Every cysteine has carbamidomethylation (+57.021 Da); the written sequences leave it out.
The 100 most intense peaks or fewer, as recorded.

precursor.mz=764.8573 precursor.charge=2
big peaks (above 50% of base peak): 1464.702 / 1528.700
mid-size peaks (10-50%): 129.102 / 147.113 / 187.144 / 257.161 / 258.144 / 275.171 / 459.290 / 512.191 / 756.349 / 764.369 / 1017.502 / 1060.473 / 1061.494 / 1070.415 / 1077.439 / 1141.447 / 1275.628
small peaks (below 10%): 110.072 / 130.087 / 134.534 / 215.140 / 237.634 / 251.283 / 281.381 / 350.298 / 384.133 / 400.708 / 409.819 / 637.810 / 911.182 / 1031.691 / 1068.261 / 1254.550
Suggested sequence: [Formyl]-M[Oxidation]AHQSQDLDAIQK, probability 75%; or [Formyl]-MAH[Oxidation]QSQDLDAIQK, probability 5%; or another sequence or form, probability 20%
The peaks do not settle the modification site.
Identified fragments, taking the likeliest candidate: 110.072 -> imm H, 129.102 -> y1-H2O, 130.087 -> y1-NH3, 147.113 -> y1, 257.161 -> y2-H2O, 258.144 -> y2-NH3, 275.171 -> y2, 384.133 -> b3, 459.290 -> y4, 512.191 -> b4, 756.349 -> precursor-NH3++, 1017.502 -> y9, 1070.415 -> b9, 1141.447 -> b10, 1254.550 -> b11, 1528.700 -> precursor

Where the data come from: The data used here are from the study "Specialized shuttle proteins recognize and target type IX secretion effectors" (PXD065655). The sample was obtained from Flavobacterium johnsoniae. The sample: strain: CJ1827 (streptomycin-resistant derivative of ATCC 17061); material: cell lysate; medium: Casitone Yeast Extract (CYE); extract: anti-GFP co-immunoprecipitation after DSSO cross-linking. Proteins were digested with trypsin. The instrument used was Q Exactive Plus. Fragment m/z values are singly charged equivalents where a charge could be assigned, and as recorded otherwise.